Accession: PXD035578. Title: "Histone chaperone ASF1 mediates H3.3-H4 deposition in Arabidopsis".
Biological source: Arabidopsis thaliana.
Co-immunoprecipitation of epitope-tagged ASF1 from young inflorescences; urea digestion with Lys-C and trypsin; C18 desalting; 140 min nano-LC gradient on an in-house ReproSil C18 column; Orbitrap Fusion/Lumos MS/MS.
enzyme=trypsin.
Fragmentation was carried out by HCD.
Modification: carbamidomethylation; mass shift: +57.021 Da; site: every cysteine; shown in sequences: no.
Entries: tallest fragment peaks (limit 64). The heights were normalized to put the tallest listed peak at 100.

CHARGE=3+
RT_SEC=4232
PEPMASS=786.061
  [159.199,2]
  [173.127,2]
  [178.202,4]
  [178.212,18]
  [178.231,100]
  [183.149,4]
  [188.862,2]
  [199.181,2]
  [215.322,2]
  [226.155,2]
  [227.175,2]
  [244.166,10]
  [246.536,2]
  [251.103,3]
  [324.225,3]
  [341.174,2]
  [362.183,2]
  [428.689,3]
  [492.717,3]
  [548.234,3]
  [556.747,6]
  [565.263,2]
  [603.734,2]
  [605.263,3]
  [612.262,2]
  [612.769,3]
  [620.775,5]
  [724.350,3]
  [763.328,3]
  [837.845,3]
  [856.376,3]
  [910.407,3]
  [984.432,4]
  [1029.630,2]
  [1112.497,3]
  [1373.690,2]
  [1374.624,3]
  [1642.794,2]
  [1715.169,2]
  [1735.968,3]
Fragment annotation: {"244.17": "y(2) +PK", "362.18": "b(3) +[-17.0265]-QLH", "605.26": "b(5) +QD", "856.38": "b(7) +HN", "428.69": "b(7)++", "984.43": "b(8) +Q", "492.72": "b(8)++", "1112.50": "b(9) +Q", "556.75": "b(9)++", "620.78": "b(10)++ +Q", "226.16": "y(2)-H2O", "548.23": "b(9)-NH3++", "612.26": "b(10)-NH3++", "612.77": "b(10)-NH3++ isotope"}
ID: [-17.0265]-QLHQDHNQQQFSSEPILVPK
Probability: 0.90
Next best: none
PTMs: cyclisation to pyroglutamate on the N-terminus; Calculated mass: 2355.1608 Da; Explained intensity: 22%; Measured neutral mass: 2355.161 Da; Residues the ladder does not order: Q1-H3, Q4-D5, H6-N7, F11-V18, P19-K20